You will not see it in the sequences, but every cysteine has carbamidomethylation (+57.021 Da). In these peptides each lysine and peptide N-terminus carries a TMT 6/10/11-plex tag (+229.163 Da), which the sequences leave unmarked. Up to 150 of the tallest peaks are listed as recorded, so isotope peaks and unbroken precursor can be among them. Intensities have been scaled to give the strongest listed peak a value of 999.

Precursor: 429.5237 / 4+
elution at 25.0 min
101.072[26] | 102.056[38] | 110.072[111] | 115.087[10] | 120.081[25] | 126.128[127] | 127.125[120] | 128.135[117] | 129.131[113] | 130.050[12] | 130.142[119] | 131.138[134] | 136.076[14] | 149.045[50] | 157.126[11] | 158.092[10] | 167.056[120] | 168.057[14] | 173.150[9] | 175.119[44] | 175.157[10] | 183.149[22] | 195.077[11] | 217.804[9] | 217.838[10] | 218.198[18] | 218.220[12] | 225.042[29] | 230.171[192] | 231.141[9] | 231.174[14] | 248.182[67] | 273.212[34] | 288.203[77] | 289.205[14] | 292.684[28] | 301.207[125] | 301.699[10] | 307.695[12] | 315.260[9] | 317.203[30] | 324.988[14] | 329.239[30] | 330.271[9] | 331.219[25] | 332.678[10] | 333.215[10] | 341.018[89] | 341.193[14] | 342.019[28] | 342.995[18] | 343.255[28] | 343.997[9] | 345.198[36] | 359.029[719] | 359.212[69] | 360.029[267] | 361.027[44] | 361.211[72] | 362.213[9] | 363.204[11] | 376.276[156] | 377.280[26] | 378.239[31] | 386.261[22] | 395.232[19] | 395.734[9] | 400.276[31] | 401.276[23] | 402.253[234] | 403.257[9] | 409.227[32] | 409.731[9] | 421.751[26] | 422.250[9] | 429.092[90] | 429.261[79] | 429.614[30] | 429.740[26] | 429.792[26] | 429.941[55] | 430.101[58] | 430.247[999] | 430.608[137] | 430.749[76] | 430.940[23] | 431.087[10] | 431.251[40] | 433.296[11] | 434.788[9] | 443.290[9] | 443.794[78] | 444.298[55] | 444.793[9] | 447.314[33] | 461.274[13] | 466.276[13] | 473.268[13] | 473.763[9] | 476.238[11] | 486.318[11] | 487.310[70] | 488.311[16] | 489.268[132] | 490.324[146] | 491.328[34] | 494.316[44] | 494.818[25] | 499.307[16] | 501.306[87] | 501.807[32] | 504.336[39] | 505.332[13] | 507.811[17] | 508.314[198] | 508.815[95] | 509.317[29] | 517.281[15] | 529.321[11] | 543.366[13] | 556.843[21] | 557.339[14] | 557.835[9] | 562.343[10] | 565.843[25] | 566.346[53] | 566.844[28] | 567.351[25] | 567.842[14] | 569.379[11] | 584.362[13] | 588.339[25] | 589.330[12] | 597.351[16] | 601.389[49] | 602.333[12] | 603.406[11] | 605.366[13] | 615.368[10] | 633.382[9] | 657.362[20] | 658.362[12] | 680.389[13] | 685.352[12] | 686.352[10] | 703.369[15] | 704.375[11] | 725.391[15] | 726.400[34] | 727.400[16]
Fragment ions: 102.06 -> E immonium | 126.13 -> reporter ion | 127.13 -> reporter ion | 128.14 -> reporter ion | 129.13 -> reporter ion | 130.14 -> reporter ion | 131.14 -> reporter ion | 230.17 -> intact tag | 231.17 -> intact tag M+1 | 329.24 -> b1 | 376.28 -> y1 | 377.28 -> y1 M+1 | 400.28 -> b2 | 434.79 -> b4-H2O^2 | 443.79 -> b4^2 | 444.30 -> b4^2 M+1 | 490.32 -> y2 | 491.33 -> y2 M+1 | 499.31 -> b5-H2O^2 | 508.31 -> b5^2 | 508.82 -> b5^2 M+1 | 509.32 -> b5^2 M+2 | 529.32 -> b3 | 556.84 -> b6^2 | 603.41 -> y3
Candidate peptides: {"VAEKEPINK": "99%"}
Calculated monoisotopic mass: 1714.0598 Da | Mass error: +3.5 ppm | Explained intensity: 25% | Protein's organism: Rattus norvegicus

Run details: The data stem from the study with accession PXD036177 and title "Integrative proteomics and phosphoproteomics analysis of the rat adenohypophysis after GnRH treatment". The sample originates from Rattus norvegicus. Recorded for this sample: material: adenohypophysis; multiplexed conditions: negative control and GnRH (gonadorelin) treated. The protease used was trypsin. Fragment spectra were generated by HCD and measured on Q Exactive HF.